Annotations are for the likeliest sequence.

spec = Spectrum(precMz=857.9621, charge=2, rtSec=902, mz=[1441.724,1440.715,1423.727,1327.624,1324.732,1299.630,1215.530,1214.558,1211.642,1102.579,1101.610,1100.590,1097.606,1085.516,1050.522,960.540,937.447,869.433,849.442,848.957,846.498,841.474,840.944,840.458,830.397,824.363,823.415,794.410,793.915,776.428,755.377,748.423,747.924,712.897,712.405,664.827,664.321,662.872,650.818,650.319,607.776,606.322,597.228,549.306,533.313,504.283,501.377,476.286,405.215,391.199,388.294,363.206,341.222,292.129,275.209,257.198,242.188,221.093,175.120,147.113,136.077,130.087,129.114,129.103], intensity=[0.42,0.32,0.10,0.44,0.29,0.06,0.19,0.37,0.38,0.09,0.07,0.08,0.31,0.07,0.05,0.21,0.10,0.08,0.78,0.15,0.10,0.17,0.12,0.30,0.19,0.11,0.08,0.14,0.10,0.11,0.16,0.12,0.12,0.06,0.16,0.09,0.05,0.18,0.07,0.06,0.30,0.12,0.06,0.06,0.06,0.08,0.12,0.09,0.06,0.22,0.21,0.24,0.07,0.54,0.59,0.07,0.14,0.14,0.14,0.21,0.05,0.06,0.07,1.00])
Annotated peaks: 129.103 = y1-18, 130.087 = y1-17, 136.077 = immonium Y, 147.113 = y1, 221.093 = b2, 242.188 = internal IK, 257.198 = y2-18, 275.209 = y2, 292.129 = b3, 341.222 = internal GAVL, 363.206 = a4, 388.294 = y3, 391.199 = b4, 476.286 = a5, 501.377 = y4, 504.283 = b5, 549.306 = y9(2+), 606.322 = y10(2+), 607.776 = b11(2+), 662.872 = y11(2+), 664.321 = b12(2+), 664.827 = b12(2+)+i, 712.405 = y12(2+), 747.924 = y13(2+), 748.423 = y13(2+)+i, 755.377 = b7, 776.428 = y14(2+), 846.498 = y7, 848.957 = parent-18(2+), 849.442 = parent-17(2+), 869.433 = b8, 960.540 = y8, 1085.516 = b10, 1097.606 = y9, 1211.642 = y10, 1214.558 = b11, 1299.630 = a12, 1324.732 = y11, 1327.624 = b12, 1440.715 = b13, 1441.724 = b13+i
Peptide call: YGAVLNHNSEEIIKK (99%)
Chemical formula: C76H123N21O24
Explained intensity: 79%
Bonds covered: 13 of 14
Protein match: Conserved hypothetical archaeal protein (MMP1569, Q6LWY5)
Residues: 101-115
Neutral mass: 1713.910 Da
Stretches of unproven order: S9-E10

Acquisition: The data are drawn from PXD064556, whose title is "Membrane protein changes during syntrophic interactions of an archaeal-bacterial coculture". Species listed for the study: Nitratidesulfovibrio vulgaris str. Hildenborough and Methanococcus maripaludis S2. Recorded for this sample: material: whole cells; medium: CCMA medium, anaerobic, 37 °C; time: stationary phase. Digestion of the proteins employed trypsin. Note that the data were acquired on Orbitrap Exploris 480 with HCD fragmentation.